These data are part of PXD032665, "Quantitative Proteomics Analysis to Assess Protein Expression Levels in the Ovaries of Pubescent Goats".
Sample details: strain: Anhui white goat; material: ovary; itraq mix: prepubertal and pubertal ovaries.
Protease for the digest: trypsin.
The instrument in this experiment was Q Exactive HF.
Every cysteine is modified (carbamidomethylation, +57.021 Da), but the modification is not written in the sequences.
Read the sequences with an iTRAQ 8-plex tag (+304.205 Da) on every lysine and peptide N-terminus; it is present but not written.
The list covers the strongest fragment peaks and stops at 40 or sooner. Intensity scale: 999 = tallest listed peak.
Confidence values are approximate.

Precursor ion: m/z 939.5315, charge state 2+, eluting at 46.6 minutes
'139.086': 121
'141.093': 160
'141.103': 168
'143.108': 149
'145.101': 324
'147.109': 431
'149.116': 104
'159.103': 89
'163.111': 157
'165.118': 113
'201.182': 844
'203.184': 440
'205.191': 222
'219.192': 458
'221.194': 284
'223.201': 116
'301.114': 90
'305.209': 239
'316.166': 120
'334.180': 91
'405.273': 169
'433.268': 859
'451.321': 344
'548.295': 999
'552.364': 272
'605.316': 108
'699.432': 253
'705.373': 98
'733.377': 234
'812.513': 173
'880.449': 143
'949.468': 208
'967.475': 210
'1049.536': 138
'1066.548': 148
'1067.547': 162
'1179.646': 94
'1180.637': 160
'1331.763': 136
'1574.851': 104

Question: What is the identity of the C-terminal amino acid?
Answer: Lysine, written K.

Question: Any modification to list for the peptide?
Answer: No, nothing to report.

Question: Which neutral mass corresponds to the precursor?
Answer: Computed: 1877.048 Da. Method: (m/z − 1.00728) × 2.

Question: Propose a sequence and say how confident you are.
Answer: QDGQFSVLFTK [0.99]

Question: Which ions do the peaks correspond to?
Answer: 301.114 -> int DGQ | 305.209 -> cleaved tag | 405.273 -> a1 | 433.268 -> b1 | 451.321 -> y1 | 548.295 -> b2 | 552.364 -> y2 | 605.316 -> b3 | 699.432 -> y3 | 733.377 -> b4 | 812.513 -> y4 | 880.449 -> b5 | 949.468 -> b6-18 | 967.475 -> b6 | 1049.536 -> b7-17 | 1066.548 -> b7 | 1067.547 -> b7 13C | 1179.646 -> b8